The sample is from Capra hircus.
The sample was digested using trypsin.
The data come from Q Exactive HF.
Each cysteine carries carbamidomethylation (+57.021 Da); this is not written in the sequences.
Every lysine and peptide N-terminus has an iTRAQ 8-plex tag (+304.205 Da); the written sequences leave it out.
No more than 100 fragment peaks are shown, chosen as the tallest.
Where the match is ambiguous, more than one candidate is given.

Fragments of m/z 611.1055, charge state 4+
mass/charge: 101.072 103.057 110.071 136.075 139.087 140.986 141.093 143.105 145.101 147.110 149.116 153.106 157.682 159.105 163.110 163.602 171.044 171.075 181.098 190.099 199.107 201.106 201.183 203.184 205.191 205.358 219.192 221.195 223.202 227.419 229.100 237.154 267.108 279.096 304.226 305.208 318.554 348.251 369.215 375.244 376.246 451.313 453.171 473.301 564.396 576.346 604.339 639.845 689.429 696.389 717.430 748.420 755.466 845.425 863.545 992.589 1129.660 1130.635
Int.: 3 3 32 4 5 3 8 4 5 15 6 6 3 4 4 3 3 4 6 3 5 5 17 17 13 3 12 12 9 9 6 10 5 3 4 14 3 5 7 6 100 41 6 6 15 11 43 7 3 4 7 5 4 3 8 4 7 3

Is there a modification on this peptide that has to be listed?
No, none.

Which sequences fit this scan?
APMLNPTLGIHEADLLK
ID confidence: very high
Next best: none close

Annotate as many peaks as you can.
imm H = 110.071; internal-PT-H2O = 181.098; internal-PT = 199.107; internal-PM-CO = 201.106; internal-PM = 229.100; internal-HE = 267.108; tag ion = 305.208; a1 = 348.251; b1 = 376.246; y1 = 451.313; internal-HEAD = 453.171; b2 = 473.301; y2 = 564.396; a3 = 576.346; b3 = 604.339; a4 = 689.429; b4 = 717.430; y5 = 863.545; y6 = 992.589; y7 = 1129.660